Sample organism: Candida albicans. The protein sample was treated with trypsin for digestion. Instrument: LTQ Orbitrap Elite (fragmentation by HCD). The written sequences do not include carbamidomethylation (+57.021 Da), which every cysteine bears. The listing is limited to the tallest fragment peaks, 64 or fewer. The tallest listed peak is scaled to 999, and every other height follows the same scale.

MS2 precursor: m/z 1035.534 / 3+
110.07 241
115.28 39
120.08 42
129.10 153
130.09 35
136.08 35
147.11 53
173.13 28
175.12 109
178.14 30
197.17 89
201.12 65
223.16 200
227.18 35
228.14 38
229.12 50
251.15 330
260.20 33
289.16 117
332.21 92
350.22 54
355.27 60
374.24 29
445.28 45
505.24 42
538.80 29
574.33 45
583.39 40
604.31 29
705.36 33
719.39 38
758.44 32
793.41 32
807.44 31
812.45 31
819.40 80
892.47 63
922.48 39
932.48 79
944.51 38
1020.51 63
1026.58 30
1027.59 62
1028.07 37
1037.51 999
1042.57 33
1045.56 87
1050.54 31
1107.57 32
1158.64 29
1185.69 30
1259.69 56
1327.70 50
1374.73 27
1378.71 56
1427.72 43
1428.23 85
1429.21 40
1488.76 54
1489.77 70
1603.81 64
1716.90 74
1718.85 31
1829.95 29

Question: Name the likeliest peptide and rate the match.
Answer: HLVNNNTVIAASGNFDHDKLADAIEANLK, 0.99

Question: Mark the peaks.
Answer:
mz,ion
147.11,y(1)
260.20,y(2)
374.24,y(3)
445.28,y(4)
574.33,y(5)
758.44,y(7)
944.51,y(9)
1185.69,y(11)
719.39,y(13) 2+
1050.54,y(20) 2+
1427.72,y(27) 2+
251.15,b(2)
350.22,b(3)
793.41,b(7)
892.47,b(8)
538.80,b(10) 2+
129.10,y(1)-H2O
130.09,y(1)-NH3
332.21,b(3)-H2O
1107.57,b(21)-H2O 2+
223.16,a(2)
110.07,imm H
120.08,imm F
1428.23,y(27) 2+ iso1

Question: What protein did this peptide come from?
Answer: Cytochrome b-c1 complex reductase subunit, mitochondrial (COR1, A0A1D8PP59), residues 186 to 214.

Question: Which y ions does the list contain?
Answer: y1, y2, y3, y4, y5, y7, y9, y11, y13, y20 and y27.

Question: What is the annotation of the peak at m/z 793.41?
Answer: At m/z 793.41: b(7), corresponding to the first 7 residues (HLVNNNT), charge 1+.